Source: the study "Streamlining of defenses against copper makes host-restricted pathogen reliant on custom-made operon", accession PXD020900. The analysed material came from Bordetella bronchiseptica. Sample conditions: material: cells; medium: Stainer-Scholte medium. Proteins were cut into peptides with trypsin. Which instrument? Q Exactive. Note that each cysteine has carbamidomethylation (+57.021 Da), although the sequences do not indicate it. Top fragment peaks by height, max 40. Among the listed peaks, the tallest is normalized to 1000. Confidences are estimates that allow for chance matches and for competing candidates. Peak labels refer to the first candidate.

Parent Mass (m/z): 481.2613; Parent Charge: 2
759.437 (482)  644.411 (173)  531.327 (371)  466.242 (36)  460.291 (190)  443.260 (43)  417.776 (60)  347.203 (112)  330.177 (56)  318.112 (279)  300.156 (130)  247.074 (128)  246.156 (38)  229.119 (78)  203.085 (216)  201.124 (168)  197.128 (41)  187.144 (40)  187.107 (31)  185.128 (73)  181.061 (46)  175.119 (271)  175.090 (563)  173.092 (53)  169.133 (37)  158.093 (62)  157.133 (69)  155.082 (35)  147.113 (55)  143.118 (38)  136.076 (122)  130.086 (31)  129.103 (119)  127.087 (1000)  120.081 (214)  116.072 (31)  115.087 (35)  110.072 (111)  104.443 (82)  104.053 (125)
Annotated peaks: y1 +R at 175.119, y2 +A at 246.156, y3 +T at 347.203, y4 +L at 460.291, y5 +A at 531.327, y6 +L at 644.411, y7 +D at 759.437, b2 +AM at 203.085, b3 +D at 318.112, y1-NH3 at 158.093, y3-NH3 at 330.177, y4-NH3 at 443.260, a2 at 175.090, int. TA-H2O at 155.082, int. LA-CO at 157.133, int. TA at 173.092, int. LA at 185.128, int. DL-CO at 201.124, int. DL at 229.119, int. MD at 247.074, int. DLA at 300.156, imm. M at 104.053
Putative IDs: {"AMDLALTAR": "confident"}
Modifications: none | Calculated mass: 960.5063 Da | Precursor mass error: +1.9 ppm | Bonds covered: 7 of 8 | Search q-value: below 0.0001 | Protein's organism: Bordetella bronchiseptica | Order not fixed by the main ion series: A1-M2